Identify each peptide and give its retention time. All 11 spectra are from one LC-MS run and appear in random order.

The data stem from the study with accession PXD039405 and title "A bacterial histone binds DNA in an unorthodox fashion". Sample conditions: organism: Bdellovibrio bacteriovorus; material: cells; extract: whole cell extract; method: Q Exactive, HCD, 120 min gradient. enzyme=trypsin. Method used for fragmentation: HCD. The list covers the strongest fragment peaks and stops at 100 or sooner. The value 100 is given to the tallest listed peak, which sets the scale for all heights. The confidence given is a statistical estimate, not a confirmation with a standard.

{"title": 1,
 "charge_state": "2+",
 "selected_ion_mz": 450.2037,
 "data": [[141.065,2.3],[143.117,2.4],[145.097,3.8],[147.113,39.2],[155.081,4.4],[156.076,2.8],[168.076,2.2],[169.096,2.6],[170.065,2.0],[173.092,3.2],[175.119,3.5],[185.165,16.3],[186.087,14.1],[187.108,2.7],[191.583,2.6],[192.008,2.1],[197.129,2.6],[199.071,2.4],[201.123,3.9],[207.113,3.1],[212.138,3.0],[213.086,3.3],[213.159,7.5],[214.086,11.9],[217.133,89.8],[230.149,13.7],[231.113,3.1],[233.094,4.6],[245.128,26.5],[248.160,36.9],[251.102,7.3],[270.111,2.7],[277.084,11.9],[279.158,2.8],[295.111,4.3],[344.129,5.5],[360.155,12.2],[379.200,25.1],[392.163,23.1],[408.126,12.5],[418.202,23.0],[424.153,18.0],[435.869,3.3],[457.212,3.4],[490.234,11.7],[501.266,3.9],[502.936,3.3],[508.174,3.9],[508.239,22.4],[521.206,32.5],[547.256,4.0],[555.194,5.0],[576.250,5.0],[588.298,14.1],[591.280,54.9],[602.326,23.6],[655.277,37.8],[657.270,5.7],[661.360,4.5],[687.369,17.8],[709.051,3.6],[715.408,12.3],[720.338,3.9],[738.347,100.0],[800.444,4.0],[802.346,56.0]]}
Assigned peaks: 147.113 -> y1 | 217.133 -> a2 | 230.149 -> y2-18 | 233.094 -> internal-MT | 245.128 -> b2 | 248.160 -> y2 | 277.084 -> internal-M(+15.99)E | 295.111 -> internal-FM(+15.99) | 379.200 -> y3 | 392.163 -> b3 | 408.126 -> internal-M(+15.99)EM | 418.202 -> precursor-64^2+ | 424.153 -> internal-FM(+15.99)E | 490.234 -> y4-18 | 508.239 -> y4 | 521.206 -> b4 | 555.194 -> internal-FM(+15.99)EM | 591.280 -> y5-64 | 655.277 -> y5 | 738.347 -> y6-64 | 802.346 -> y6
Likeliest peptide: PFM(+15.99)EMTK 0.99
Eluted at 50.2 min

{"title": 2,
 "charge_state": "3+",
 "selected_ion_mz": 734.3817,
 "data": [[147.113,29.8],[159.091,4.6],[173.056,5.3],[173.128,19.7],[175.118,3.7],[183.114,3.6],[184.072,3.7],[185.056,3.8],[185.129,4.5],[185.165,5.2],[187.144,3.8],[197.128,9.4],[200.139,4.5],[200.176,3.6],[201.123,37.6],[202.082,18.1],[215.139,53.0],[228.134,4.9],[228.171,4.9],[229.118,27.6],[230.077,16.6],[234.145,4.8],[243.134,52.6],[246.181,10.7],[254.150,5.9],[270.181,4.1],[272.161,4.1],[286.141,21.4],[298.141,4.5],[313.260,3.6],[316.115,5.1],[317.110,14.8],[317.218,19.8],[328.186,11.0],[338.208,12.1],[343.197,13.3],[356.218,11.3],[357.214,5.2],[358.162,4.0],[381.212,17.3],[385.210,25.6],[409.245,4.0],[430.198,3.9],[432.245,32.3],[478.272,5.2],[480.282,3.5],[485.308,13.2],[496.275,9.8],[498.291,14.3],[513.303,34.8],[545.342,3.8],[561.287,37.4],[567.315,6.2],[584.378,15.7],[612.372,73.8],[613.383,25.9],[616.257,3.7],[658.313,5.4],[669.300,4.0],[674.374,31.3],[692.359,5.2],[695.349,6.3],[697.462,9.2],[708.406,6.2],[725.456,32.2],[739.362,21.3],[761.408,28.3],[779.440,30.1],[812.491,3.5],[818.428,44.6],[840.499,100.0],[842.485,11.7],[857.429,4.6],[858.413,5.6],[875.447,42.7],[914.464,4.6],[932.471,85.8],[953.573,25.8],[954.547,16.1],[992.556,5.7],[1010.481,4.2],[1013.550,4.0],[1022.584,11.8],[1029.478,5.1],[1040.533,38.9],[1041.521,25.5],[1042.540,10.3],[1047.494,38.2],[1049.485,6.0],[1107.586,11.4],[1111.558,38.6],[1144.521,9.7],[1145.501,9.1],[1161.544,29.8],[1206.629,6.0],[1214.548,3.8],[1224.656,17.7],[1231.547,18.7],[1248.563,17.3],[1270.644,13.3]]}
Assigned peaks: 147.113 -> y1 | 173.056 -> internal-DG | 173.128 -> internal-LS-28 | 183.114 -> internal-LS-18 | 184.072 -> internal-SN-18 | 200.176 -> a2 | 201.123 -> internal-LS | 202.082 -> internal-SN | 215.139 -> internal-LE-28 | 228.171 -> b2 | 229.118 -> internal-LD | 230.077 -> internal-NN(+0.98) | 243.134 -> internal-LE | 246.181 -> y2 | 270.181 -> internal-GLV | 286.141 -> internal-DGL | 316.115 -> internal-EDA | 317.110 -> internal-SNN(+0.98) | 317.218 -> y3 | 328.186 -> internal-VLD | 343.197 -> b3 | 358.162 -> internal-LED | 385.210 -> internal-VDGL | 432.245 -> y4 | 485.308 -> a5 | 496.275 -> b5-17 | 513.303 -> b5 | 561.287 -> y5 | 584.378 -> a6 | 612.372 -> b6 | 674.374 -> y6 | 692.359 -> b14^2+ | 697.462 -> a7 | 725.456 -> b7 | 761.408 -> y7 | 818.428 -> y8 | 857.429 -> y9-18 | 858.413 -> y9-17 | 875.447 -> y9 | 914.464 -> y10-18 | 932.471 -> y10 | 953.573 -> b9 | 1022.584 -> b10-18 | 1029.478 -> y11-18 | 1047.494 -> y11 | 1144.521 -> y12-17 | 1161.544 -> y12 | 1231.547 -> y13-17 | 1248.563 -> y13
Likeliest peptide: KVDGLVLDLSNN(+0.98)GGGSLEDAVK 0.99
Eluted at 119.4 min

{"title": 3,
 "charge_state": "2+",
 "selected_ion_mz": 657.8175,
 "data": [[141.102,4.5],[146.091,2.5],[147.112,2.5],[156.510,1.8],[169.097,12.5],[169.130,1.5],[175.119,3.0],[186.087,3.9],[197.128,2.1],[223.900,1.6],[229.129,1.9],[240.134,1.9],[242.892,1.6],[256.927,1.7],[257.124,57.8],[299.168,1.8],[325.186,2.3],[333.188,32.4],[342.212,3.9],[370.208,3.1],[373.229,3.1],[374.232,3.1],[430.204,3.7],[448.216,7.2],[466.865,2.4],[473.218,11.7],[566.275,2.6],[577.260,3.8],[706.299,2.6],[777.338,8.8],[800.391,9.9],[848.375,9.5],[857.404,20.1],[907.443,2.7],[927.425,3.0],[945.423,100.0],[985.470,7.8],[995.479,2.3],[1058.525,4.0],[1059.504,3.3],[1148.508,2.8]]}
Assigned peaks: 141.102 -> internal-PA-28 | 169.097 -> internal-PA | 175.119 -> y1 | 186.087 -> internal-GQ | 229.129 -> a3 | 240.134 -> internal-PAA | 257.124 -> b3 | 333.188 -> y3 | 342.212 -> a4 | 370.208 -> b4 | 430.204 -> y4-18 | 448.216 -> y4 | 473.218 -> y9^2+ | 577.260 -> y5 | 706.299 -> y6 | 777.338 -> y7 | 848.375 -> y8 | 927.425 -> y9-18 | 945.423 -> y9 | 1058.525 -> y10
Likeliest peptide: AGQLPAAEEN(+0.98)GTR 0.99
Eluted at 51.1 min

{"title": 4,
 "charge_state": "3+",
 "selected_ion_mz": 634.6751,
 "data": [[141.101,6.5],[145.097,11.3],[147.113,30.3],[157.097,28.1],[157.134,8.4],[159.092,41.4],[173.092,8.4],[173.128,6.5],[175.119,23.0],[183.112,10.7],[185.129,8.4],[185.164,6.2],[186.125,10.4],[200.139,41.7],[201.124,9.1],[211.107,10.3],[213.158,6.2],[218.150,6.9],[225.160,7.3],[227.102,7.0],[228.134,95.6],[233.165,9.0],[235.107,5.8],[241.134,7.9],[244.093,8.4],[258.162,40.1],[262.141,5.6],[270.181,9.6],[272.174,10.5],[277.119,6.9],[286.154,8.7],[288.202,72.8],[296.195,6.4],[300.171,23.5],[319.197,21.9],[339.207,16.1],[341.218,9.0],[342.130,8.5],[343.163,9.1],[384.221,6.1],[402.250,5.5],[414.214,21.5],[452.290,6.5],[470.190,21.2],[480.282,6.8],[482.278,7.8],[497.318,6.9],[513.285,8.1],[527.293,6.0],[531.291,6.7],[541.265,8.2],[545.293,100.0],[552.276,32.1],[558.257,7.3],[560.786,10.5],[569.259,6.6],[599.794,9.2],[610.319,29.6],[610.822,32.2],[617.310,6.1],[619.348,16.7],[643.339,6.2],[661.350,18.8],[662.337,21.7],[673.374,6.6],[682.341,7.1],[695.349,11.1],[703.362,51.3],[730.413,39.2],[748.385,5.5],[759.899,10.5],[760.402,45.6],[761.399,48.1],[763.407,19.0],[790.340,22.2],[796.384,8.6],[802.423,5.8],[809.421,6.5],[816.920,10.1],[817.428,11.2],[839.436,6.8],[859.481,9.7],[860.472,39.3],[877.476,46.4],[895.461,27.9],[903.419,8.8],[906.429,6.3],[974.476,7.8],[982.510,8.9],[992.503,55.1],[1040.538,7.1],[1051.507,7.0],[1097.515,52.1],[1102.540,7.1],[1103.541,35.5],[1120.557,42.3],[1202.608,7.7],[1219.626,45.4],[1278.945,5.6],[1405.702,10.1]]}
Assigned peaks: 147.113 -> y1 | 157.097 -> b2 | 159.092 -> W immonium | 200.139 -> y2-18 | 201.124 -> y2-17 | 218.150 -> y2 | 270.181 -> b3 | 319.197 -> y3 | 341.218 -> internal-LNI | 343.163 -> internal-VQD | 384.221 -> b4 | 414.214 -> internal-NIW | 480.282 -> b5-17 | 513.285 -> internal-NIWV | 527.293 -> internal-LNIW | 545.293 -> y5 | 552.276 -> y10-17^2+ | 560.786 -> y10^2+ | 610.319 -> y11^2+ | 610.822 -> y11^2+ 13C | 703.362 -> y12^2+ | 730.413 -> y7 | 759.899 -> y13^2+ | 816.920 -> y14^2+ | 817.428 -> y14^2+ 13C | 877.476 -> y8 | 992.503 -> y9 | 1102.540 -> y10-18 | 1103.541 -> y10-17 | 1120.557 -> y10 | 1202.608 -> y11-17 | 1219.626 -> y11 | 1405.702 -> y12
Likeliest peptide: GVLNIWVQDFGKPETAK 0.99
Eluted at 121.6 min

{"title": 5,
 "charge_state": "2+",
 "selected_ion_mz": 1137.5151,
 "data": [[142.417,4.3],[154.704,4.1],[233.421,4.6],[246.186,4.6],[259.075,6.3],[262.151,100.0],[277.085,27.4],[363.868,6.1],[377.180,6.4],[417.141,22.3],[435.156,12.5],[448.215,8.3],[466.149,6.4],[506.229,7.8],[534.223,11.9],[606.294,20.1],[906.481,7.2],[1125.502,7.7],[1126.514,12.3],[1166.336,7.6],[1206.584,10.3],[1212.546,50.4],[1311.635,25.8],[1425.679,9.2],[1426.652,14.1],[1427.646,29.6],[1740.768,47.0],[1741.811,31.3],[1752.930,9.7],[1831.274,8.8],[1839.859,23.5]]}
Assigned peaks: 259.075 -> b2-18 | 262.151 -> y2 | 277.085 -> b2 | 377.180 -> y3 | 417.141 -> b4-18 | 435.156 -> b4 | 448.215 -> y4 | 506.229 -> a5 | 534.223 -> b5 | 606.294 -> y6 | 1125.502 -> y10 | 1212.546 -> y11 | 1311.635 -> y12 | 1426.652 -> y13 | 1839.859 -> y17
Likeliest peptide: M(+15.99)ESAVSNLDVSYENLSAAN(+0.98)SR 0.99
Eluted at 109.6 min

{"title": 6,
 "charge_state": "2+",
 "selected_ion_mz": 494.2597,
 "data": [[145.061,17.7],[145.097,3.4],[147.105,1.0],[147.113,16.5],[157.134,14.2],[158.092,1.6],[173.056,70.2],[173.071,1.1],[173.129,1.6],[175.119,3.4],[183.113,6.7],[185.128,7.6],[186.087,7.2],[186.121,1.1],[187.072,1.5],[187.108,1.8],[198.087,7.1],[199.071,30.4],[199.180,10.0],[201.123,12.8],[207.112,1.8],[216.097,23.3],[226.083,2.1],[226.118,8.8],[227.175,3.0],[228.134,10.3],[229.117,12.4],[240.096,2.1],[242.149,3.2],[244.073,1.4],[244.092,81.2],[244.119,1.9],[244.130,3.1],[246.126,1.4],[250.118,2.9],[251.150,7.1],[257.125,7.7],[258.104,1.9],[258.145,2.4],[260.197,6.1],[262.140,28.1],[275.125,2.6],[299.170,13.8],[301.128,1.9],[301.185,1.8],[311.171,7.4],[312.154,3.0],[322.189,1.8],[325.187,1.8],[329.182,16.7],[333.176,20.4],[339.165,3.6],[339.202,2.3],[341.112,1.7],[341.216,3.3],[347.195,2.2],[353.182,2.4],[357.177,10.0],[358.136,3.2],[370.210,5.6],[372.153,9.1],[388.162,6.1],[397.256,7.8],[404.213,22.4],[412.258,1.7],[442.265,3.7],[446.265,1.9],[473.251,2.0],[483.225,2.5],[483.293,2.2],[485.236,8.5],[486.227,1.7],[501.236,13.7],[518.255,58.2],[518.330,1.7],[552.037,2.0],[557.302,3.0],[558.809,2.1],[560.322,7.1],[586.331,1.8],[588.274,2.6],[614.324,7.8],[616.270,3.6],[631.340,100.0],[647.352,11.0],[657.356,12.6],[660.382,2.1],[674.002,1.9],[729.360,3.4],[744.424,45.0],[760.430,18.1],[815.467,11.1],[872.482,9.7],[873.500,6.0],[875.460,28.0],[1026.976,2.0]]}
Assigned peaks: 145.061 -> a2 | 147.113 -> y1 | 157.134 -> internal-AL-28 | 158.092 -> internal-NA-28 | 173.056 -> b2 | 185.128 -> internal-AL | 186.087 -> internal-NA | 187.072 -> internal-AD | 199.180 -> internal-LL-28 | 216.097 -> a3 | 226.083 -> b3-18 | 227.175 -> internal-LL | 228.134 -> internal-LN | 242.149 -> internal-GAL | 244.092 -> b3 | 244.130 -> y2-18 | 257.125 -> internal-NAA | 262.140 -> y2 | 299.170 -> internal-LNA | 329.182 -> a4 | 333.176 -> y3 | 339.165 -> b4-18 | 341.216 -> internal-LLN | 357.177 -> b4 | 370.210 -> internal-LNAA | 372.153 -> internal-NAAD | 404.213 -> y4 | 412.258 -> internal-ALLN | 518.255 -> y5 | 631.340 -> y6 | 744.424 -> y7 | 815.467 -> y8 | 872.482 -> y9
Likeliest peptide: N(+0.98)GALLNAADK 0.99
Eluted at 74.3 min

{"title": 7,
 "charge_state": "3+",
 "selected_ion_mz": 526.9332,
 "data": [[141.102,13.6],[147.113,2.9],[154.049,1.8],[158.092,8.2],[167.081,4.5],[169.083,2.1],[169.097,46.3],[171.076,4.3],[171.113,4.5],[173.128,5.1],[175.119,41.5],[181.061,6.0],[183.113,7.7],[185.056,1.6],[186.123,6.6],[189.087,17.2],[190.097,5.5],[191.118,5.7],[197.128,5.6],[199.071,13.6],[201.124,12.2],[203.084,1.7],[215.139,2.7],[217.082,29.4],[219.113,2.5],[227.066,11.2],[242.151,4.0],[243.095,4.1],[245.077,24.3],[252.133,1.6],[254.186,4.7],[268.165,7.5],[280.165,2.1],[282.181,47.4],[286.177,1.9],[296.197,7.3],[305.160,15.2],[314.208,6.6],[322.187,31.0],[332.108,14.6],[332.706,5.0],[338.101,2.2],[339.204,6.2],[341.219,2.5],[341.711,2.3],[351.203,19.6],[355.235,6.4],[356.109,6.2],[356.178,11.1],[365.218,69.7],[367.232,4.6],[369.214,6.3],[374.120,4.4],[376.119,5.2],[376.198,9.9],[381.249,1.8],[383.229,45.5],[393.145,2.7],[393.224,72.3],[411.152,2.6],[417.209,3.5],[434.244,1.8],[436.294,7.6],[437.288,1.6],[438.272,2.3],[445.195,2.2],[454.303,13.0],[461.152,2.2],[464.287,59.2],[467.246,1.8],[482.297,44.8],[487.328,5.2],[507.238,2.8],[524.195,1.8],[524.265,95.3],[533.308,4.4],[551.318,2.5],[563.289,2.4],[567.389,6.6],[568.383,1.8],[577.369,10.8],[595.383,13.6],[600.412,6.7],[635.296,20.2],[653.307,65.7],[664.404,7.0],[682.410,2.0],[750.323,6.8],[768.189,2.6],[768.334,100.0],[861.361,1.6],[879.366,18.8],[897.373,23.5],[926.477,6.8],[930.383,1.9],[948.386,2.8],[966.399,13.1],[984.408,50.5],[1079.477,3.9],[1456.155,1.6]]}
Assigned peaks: 141.102 -> a2 | 158.092 -> y1-17 | 169.097 -> b2 | 173.128 -> internal-TV-28 | 175.119 -> y1 | 183.113 -> internal-TV-18 | 189.087 -> internal-SE-28 | 191.118 -> internal-AF-28 | 197.128 -> internal-LT-18 | 199.071 -> internal-SE-18 | 201.124 -> internal-TV | 203.084 -> internal-MA | 215.139 -> internal-LT | 217.082 -> internal-SE | 219.113 -> internal-AF | 227.066 -> internal-ED-18 | 245.077 -> internal-ED | 254.186 -> a3 | 268.165 -> internal-ALT-18 | 282.181 -> b3 | 286.177 -> internal-ALT | 296.197 -> internal-LTV-18 | 305.160 -> y2-17 | 314.208 -> internal-LTV | 322.187 -> y2 | 332.108 -> internal-SED | 355.235 -> a4 | 356.109 -> internal-EDE-18 | 365.218 -> b4-18 | 374.120 -> internal-EDE | 376.119 -> internal-DEM | 376.198 -> y3-17 | 383.229 -> b4 | 393.224 -> y3 | 445.195 -> internal-LSED | 454.303 -> a5 | 461.152 -> internal-SEDE | 464.287 -> b5-18 | 482.297 -> b5 | 507.238 -> y4-17 | 524.265 -> y4 | 567.389 -> a6 | 577.369 -> b6-18 | 595.383 -> b6 | 635.296 -> y5-18 | 653.307 -> y5 | 664.404 -> b7-18 | 682.410 -> b7 | 750.323 -> y6-18 | 768.334 -> y6 | 879.366 -> y7-18 | 897.373 -> y7 | 926.477 -> b9 | 966.399 -> y8-18 | 984.408 -> y8 | 1079.477 -> y9-18
Likeliest peptide: PALTVLSEDEMAFR 0.99
Eluted at 122.9 min

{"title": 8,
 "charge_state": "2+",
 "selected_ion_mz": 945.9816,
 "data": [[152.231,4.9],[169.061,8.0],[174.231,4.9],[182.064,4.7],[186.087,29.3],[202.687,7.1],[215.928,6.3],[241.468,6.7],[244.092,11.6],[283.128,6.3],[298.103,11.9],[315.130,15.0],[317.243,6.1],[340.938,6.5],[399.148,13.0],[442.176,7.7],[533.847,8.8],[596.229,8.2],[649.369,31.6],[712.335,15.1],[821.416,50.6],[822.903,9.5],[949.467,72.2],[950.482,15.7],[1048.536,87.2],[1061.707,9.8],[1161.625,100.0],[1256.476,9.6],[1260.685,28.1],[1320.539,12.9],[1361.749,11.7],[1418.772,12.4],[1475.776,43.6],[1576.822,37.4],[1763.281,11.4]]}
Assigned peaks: 169.061 -> b2-17 | 186.087 -> b2 | 244.092 -> internal-NE | 283.128 -> y2 | 298.103 -> b3-17 | 315.130 -> b3 | 399.148 -> b4-17 | 649.369 -> y5 | 712.335 -> b8-18 | 821.416 -> y7 | 949.467 -> y8 | 1048.536 -> y9 | 1161.625 -> y10 | 1260.685 -> y11 | 1361.749 -> y12 | 1418.772 -> y13 | 1475.776 -> y14 | 1576.822 -> y15
Likeliest peptide: ANETGGTVIVQGDRPLTY 0.99
Eluted at 94.3 min

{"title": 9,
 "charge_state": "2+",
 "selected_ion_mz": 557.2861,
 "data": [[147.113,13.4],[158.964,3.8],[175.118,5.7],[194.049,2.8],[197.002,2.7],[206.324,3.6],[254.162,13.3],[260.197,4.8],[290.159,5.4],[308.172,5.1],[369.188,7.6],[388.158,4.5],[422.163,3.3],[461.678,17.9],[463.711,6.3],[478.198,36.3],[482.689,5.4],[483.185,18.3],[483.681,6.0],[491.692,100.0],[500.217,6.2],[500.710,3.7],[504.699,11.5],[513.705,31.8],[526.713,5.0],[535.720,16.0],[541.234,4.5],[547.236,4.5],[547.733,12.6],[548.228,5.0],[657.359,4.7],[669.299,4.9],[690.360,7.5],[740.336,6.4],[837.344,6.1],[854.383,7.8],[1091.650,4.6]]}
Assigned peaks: 147.113 -> y1 | 254.162 -> b2 | 260.197 -> y2 | 369.188 -> b3 | 541.234 -> b5 | 669.299 -> b6 | 740.336 -> b7 | 837.344 -> b8-17 | 854.383 -> b8
Likeliest peptide: RPN(+0.98)GDQANLK 0.98
Eluted at 32.2 min

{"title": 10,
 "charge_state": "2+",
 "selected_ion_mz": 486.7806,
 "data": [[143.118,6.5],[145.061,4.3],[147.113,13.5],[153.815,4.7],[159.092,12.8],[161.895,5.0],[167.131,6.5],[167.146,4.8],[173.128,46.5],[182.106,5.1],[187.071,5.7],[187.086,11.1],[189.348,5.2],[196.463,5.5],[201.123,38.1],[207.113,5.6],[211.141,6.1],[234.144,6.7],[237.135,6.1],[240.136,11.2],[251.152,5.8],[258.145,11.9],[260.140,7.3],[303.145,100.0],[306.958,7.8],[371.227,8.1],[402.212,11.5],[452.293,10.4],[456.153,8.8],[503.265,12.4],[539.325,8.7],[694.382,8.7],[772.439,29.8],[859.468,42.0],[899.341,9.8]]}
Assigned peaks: 145.061 -> internal-SG | 173.128 -> a2 | 201.123 -> b2 | 237.135 -> internal-VH | 240.136 -> b3-18 | 258.145 -> b3 | 303.145 -> y2 | 371.227 -> b4 | 402.212 -> y3 | 452.293 -> b5-18 | 503.265 -> y4 | 772.439 -> y7 | 859.468 -> y8
Likeliest peptide: ISGLVTVHF 0.99
Eluted at 112.4 min

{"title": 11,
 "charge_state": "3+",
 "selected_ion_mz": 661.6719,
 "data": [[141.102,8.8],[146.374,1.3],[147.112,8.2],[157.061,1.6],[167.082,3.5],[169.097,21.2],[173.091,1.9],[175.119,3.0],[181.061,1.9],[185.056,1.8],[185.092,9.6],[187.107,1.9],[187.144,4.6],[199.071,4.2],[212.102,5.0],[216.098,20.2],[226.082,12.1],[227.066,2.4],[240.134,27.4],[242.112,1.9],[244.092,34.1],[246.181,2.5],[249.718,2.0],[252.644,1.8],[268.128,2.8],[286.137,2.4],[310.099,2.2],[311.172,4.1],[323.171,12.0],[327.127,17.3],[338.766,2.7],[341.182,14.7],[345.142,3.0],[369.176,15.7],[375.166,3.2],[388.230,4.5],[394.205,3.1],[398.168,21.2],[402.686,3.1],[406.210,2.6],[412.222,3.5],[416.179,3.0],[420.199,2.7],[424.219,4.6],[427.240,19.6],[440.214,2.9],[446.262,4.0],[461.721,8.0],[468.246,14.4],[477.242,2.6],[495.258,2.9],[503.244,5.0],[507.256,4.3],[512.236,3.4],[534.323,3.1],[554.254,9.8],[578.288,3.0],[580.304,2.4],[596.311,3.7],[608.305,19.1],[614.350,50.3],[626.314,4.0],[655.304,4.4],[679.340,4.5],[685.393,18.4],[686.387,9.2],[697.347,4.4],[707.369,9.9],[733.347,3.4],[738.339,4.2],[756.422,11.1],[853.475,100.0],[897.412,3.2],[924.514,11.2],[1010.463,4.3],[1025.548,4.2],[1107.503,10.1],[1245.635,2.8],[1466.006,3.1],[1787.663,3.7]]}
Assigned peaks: 141.102 -> internal-AP-28 | 147.112 -> y1 | 169.097 -> internal-AP | 173.091 -> internal-TA | 216.098 -> a2 | 226.082 -> b2-18 | 227.066 -> b2-17 | 240.134 -> internal-APA | 244.092 -> b2 | 246.181 -> y2 | 311.172 -> internal-APAA | 327.127 -> b3-18 | 341.182 -> internal-TAPA | 345.142 -> b3 | 369.176 -> internal-PAAE | 398.168 -> b4-18 | 416.179 -> b4 | 427.240 -> y9^2+ | 446.262 -> y4 | 468.246 -> internal-PAAEV | 614.350 -> y6 | 655.304 -> b7 | 685.393 -> y7 | 738.339 -> b8-18 | 756.422 -> y8 | 853.475 -> y9 | 924.514 -> y10 | 1025.548 -> y11
Likeliest peptide: NETAPAATTTTAPAAPAAEVK 0.99
Eluted at 66.4 min